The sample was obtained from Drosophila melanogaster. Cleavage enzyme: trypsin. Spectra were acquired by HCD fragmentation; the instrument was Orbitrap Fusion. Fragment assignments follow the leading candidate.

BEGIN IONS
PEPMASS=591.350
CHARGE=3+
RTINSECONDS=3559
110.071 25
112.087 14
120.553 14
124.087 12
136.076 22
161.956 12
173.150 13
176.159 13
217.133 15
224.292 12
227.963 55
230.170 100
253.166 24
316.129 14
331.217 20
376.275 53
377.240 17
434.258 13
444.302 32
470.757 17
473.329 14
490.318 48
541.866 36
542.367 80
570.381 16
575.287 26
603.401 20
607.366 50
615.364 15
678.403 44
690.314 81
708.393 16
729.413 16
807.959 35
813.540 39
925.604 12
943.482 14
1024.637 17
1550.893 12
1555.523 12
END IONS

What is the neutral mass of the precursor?
1771.028 Da, from (m/z − 1.00728) × 3.

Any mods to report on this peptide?
Yes. Modification(s): a TMT 6/10/11-plex tag on the N-terminus and a TMT 6/10/11-plex tag on K11.

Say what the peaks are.
immonium R-NH3 at 112.09; cleaved tag at 230.17; a1 at 331.22; y1 at 376.28; y2 at 490.32; y7++ at 541.87; b3 at 575.29; y3 at 603.40; b4 at 690.31; y5 at 813.54

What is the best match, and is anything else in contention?
[TMT6plex]-ETDDLRPLINK[TMT6plex]
Assignment confidence: near certain

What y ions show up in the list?
y1, y2, y3, y5 and y7.